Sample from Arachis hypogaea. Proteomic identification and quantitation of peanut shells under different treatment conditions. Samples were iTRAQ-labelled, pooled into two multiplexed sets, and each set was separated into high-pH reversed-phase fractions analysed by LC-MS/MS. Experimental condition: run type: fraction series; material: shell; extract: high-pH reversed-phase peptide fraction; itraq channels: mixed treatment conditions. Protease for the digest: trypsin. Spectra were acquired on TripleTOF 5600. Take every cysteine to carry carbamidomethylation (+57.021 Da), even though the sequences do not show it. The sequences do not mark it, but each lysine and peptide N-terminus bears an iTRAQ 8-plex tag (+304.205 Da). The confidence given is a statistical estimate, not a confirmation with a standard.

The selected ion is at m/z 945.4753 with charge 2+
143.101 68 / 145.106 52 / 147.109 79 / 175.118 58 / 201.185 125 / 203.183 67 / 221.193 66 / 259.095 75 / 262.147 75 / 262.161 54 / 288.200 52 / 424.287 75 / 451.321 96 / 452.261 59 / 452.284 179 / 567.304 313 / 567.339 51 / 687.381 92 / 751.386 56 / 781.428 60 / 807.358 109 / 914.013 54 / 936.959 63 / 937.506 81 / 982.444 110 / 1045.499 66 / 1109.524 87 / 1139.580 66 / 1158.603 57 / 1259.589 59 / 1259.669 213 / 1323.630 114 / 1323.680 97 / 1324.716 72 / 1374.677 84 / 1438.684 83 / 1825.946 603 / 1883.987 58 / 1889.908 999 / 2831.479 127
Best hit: FN(+0.98)TIGVSDAISM(+15.99)GTR (60%); something else (40%)
Measured neutral mass: 1888.936 Da
Peak annotations: y1 at 175.118, a1 at 424.287, b1 at 452.284, b2 at 567.304, y7-CH4SO at 687.381, y7 at 751.386, b4 at 781.428, p-NH3(2+) at 936.959, y11 at 1109.524, b8 at 1139.580, y12-CH4SO at 1158.603, y13 at 1323.680, y14-CH4SO at 1374.677, y14 at 1438.684